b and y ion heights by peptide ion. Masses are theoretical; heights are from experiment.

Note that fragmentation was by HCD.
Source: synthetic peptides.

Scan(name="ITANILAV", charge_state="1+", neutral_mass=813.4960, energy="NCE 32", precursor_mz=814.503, mz_array=[189.123, 215.139, 286.176, 302.207, 400.219, 513.303, 626.387, 697.424], intensity_array=[2, 17, 5, 3, 100, 64, 12, 6], assignment=["y2", "b2", "b3", "y3", "b4", "b5", "b6", "b7"])

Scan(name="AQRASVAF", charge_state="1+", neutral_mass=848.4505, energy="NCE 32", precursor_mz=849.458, mz_array=[200.103, 356.204, 427.241, 514.273, 613.342, 650.362, 684.379], intensity_array=[53, 100, 33, 24, 24, 41, 90], assignment=["b2", "b3", "b4", "b5", "b6", "y6", "b7"])

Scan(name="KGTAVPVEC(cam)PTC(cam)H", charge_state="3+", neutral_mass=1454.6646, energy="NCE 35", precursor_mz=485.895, mz_array=[156.077, 186.124, 257.608, 277.668, 287.171, 316.107, 337.623, 358.208, 417.155, 457.277, 500.205, 514.208, 554.330, 653.398, 674.238, 782.441, 803.281, 902.349], intensity_array=[28, 2, 15, 10, 2, 27, 6, 9, 13, 100, 3, 53, 9, 25, 11, 14, 8, 2], assignment=["y1", "b2", "y4++", "b6++", "b3", "y2", "y5++", "b4", "y3", "b5", "y8++", "y4", "b6", "b7", "y5", "b8", "y6", "y7"])

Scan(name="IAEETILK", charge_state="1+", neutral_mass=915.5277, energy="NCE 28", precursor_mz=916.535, mz_array=[147.113, 185.128, 260.197, 314.171, 373.281, 443.214, 474.329, 544.261, 603.371, 657.345, 732.414, 770.429, 803.451], intensity_array=[8, 10, 21, 17, 31, 22, 56, 100, 31, 87, 22, 23, 13], assignment=["y1", "b2", "y2", "b3", "y3", "b4", "y4", "b5", "y5", "b6", "y6", "b7", "y7"])

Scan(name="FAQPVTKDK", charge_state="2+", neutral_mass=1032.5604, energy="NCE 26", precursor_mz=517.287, mz_array=[147.113, 219.113, 262.140, 344.205, 347.171, 390.235, 408.235, 443.753, 491.282, 590.351, 687.404, 815.462, 886.499, 887.462], intensity_array=[3, 18, 2, 2, 22, 3, 7, 9, 4, 2, 100, 9, 4, 4], assignment=["y1", "b2", "y2", "y6++", "b3", "y3", "y7++", "y8++", "y4", "y5", "y6", "y7", "y8", "b8"])

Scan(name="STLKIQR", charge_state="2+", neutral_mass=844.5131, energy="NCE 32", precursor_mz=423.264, mz_array=[175.119, 189.087, 272.682, 303.178, 329.224, 379.748, 416.262, 544.357, 657.441, 758.488], intensity_array=[81, 22, 12, 24, 15, 15, 88, 100, 65, 4], assignment=["y1", "b2", "y4++", "y2", "y5++", "y6++", "y3", "y4", "y5", "y6"])

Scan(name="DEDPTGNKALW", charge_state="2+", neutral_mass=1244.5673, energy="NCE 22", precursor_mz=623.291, mz_array=[205.097, 245.077, 318.181, 360.104, 389.218, 443.743, 457.157, 464.704, 501.256, 517.313, 521.246, 558.204, 565.777, 615.226, 631.356, 688.378, 729.269, 789.425, 857.364, 886.478, 928.401, 1001.505, 1041.485], intensity_array=[84, 30, 19, 45, 2, 77, 3, 5, 32, 4, 15, 4, 1, 1, 3, 11, 4, 9, 3, 68, 26, 22, 100], assignment=["y1", "b2", "y2", "b3", "y3", "y8++", "b4", "b9++", "y9++", "y4", "b10++", "b5", "y10++", "b6", "y5", "y6", "b7", "y7", "b8", "y8", "b9", "y9", "b10"])

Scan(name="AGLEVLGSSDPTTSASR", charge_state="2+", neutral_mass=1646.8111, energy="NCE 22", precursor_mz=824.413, mz_array=[175.119, 242.150, 262.151, 333.188, 371.193, 420.220, 470.261, 521.268, 583.345, 589.786, 639.320, 640.366, 703.842, 719.368, 727.398, 760.384, 814.430, 834.395, 921.427, 929.457, 1008.459, 1065.481, 1127.558, 1178.565, 1228.606, 1277.633, 1315.638, 1386.675], intensity_array=[2, 4, 6, 4, 17, 7, 41, 3, 58, 2, 4, 18, 7, 34, 13, 2, 9, 24, 26, 18, 29, 100, 1, 42, 2, 9, 1, 2], assignment=["y1", "b3", "y2", "y3", "b4", "y4", "b5", "y5", "b6", "y12++", "y13++", "b7", "y14++", "y7", "b8", "y15++", "b9", "y8", "y9", "b10", "y10", "y11", "b12", "y12", "b13", "y13", "b14", "b15"])

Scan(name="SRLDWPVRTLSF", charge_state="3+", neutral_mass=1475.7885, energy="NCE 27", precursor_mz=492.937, mz_array=[166.086, 244.140, 253.118, 329.669, 357.224, 378.195, 410.240, 472.251, 505.780, 556.304, 612.846, 623.351, 656.362, 658.331, 722.420, 819.472], intensity_array=[69, 2, 19, 4, 2, 5, 18, 36, 4, 17, 42, 13, 100, 31, 16, 44], assignment=["y1", "b2", "y2", "b5++", "b3", "b6++", "y7++", "b4", "b8++", "b9++", "b10++", "y5", "b11++", "b5", "y6", "y7"])